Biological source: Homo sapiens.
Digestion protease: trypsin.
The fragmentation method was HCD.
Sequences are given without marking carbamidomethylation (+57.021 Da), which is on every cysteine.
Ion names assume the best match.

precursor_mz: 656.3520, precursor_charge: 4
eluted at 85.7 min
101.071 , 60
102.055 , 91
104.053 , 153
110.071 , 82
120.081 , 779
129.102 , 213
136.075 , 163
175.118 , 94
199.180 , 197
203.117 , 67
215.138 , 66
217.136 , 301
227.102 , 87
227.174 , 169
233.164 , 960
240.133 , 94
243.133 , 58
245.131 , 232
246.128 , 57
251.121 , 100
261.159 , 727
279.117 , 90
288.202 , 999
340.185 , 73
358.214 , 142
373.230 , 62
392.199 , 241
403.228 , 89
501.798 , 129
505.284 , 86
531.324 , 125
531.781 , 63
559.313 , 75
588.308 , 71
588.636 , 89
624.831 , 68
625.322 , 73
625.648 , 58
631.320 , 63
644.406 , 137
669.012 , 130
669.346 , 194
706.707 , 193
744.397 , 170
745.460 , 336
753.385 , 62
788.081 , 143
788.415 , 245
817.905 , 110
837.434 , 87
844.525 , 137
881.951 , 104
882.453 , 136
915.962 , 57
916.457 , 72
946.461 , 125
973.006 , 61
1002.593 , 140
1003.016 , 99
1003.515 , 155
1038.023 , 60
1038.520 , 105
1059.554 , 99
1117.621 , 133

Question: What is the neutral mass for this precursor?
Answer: A neutral mass of 2621.379 Da follows from (m/z − 1.00728) × 4.

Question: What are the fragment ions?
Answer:
101.071,immonium Q
102.055,immonium E
104.053,immonium M
120.081,immonium F
175.118,y1
199.180,int. LL-CO
215.138,int. TL
217.136,int. ML-CO
227.174,int. LL
233.164,a2
243.133,int. LE
245.131,int. ML
251.121,int. FM-CO
261.159,b2
279.117,int. FM
288.202,y2
358.214,int. MLL
373.230,y6++
392.199,b3
403.228,y3
501.798,y9++
505.284,b4
531.324,y4
559.313,b9++
588.308,y15+++
624.831,y11++
631.320,y16+++
644.406,y5
669.012,y17+++
669.346,y17+++ isotope
706.707,y18+++
744.397,y19+++
745.460,y6
753.385,b12++
788.081,y20+++
788.415,y20+++ isotope
817.905,y14++
844.525,y7
881.951,y15++
882.453,y15++ isotope
946.461,y16++
1002.593,y9
1003.016,y17++
1003.515,y17++ isotope
1038.023,b18-NH3++
1038.520,b18-NH3++ isotope
1059.554,y18++
1117.621,b9

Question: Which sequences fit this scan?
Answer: LFMLLLEKEEQMDGTVTLKDLR [0.99]

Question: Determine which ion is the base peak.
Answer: m/z 288.202 represents y2, namely the last 2 residues (LR), charge 1+.

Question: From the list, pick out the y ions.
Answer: y1, y2, y3, y4, y5, y6, y7, y9, y11, y14, y15, y16, y17, y18, y19 and y20.

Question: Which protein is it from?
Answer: DNA damage-binding protein 1 (DDB1, Q16531), residues 280 to 301.

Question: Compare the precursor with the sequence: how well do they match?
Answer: From the calculated m/z, 656.3525, an error of -0.7 ppm follows.